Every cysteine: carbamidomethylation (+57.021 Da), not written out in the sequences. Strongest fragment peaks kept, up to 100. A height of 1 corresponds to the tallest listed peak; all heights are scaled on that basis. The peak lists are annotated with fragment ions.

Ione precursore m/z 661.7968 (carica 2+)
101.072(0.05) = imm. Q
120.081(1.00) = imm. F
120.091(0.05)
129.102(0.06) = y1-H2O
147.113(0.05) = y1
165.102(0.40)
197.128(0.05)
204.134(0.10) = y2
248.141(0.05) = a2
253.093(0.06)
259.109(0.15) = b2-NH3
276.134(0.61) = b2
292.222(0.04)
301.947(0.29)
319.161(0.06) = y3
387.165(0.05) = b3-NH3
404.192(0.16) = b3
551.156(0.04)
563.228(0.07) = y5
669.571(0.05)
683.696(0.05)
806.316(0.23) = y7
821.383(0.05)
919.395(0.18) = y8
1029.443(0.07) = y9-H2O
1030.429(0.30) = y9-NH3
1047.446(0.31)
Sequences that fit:
1. FQQLDQDEDGK, probability 0.99
Modified residues: none
Elemental formula: C55H83N15O23
Calculated monoisotopic mass: 1321.5786 Da
Backbone bonds with an ion: 7 of 10
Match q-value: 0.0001
Observed mass: 1321.579 Da
Order taken from the database: F1-Q2, D5-Q6, D7-E8

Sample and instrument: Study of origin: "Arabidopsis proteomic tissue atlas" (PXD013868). Origin (species): Arabidopsis thaliana. Conditions of this sample: strain: Columbia-0; genotype: wild type. Cleavage enzyme: trypsin. Instrument and fragmentation method: Q Exactive HF, HCD.